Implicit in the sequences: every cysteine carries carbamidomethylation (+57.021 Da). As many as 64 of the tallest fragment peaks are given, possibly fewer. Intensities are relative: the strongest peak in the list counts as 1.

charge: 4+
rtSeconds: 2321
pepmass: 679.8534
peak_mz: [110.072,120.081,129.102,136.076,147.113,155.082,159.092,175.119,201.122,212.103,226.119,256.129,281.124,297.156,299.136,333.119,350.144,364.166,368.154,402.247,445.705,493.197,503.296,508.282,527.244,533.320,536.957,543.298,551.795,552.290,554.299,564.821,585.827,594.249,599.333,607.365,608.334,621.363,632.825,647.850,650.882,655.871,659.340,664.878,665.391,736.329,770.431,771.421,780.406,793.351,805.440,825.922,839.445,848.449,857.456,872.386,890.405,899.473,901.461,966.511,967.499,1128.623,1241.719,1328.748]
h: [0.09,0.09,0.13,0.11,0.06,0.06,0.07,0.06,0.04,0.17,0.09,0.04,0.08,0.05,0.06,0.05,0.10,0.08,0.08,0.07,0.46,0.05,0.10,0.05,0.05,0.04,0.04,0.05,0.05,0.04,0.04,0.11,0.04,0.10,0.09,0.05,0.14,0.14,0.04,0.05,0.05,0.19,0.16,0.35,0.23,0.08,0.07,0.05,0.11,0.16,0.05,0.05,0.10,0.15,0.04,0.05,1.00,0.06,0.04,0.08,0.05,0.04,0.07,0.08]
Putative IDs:
1) RFTKPQWALLSPNSSIPGAATEGCK: near certain, 99%
Elemental formula: C120H190N34O36S
Monoisotopic mass: 2715.3803 Da
Precursor mass error: +1.6 ppm
Intensity explained: 63%
Precursor neutral mass: 2715.384 Da
Order taken from the database: R1-K4, P5-A8, P12-N13, T21-E22, G23-C24
Matched peaks:
- immonium F, 120.08
- y1-H2O+, 129.10
- y1+, 147.11
- int PG, 155.08
- immonium W, 159.09
- int LS, 201.12
- int PN, 212.10
- int PQ, 226.12
- int SPN-H2O, 281.12
- int PGAA, 297.16
- int SPN, 299.14
- y3+, 364.17
- y9++, 445.71
- b8++, 508.28
- int PGAATE, 527.24
- b4+, 533.32
- b9++, 564.82
- y5+, 594.25
- b10++, 621.36
- b11-H2O++, 655.87
- b11++, 664.88
- y7+, 736.33
- b13++, 770.43
- y8+, 793.35
- b15-H2O++, 848.45
- b15++, 857.46
- y9-H2O+, 872.39
- y9+, 890.41
- b9+, 1128.62
- b10+, 1241.72
- b11+, 1328.75

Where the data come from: The sample: run type: standard. Method used for fragmentation: HCD. Material: synthetic peptides.